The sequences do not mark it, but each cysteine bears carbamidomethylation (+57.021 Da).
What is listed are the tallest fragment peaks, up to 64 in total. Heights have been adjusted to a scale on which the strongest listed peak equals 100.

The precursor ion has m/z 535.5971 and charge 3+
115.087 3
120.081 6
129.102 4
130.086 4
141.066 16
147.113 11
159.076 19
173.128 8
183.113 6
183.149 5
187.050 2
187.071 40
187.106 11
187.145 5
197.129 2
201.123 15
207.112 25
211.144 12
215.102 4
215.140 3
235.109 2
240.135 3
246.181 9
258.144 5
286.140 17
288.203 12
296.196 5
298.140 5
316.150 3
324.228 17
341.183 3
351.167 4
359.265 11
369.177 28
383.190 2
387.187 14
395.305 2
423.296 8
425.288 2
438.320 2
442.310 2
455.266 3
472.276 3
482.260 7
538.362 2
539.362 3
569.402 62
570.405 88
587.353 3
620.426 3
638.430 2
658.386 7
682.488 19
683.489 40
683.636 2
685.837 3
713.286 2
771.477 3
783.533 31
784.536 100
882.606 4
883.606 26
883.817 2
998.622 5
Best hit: SFTDMDHIAIADLR [probable]
PTMs: none | Chemical formula: C69H109N19O23S | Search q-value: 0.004
What each peak is:
- 288.203: y2+ +LR
- 587.353: y5+ +IAD
- 658.386: y6+ +A
- 771.477: y7+ +I
- 685.837: y12++
- 235.109: b2+ +SF
- 207.112: a2+
- 120.081: immonium F

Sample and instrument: Peptides were produced with trypsin as the protease. The peptide ions were fragmented by HCD; the mass spectrometer was Orbitrap Exploris 480.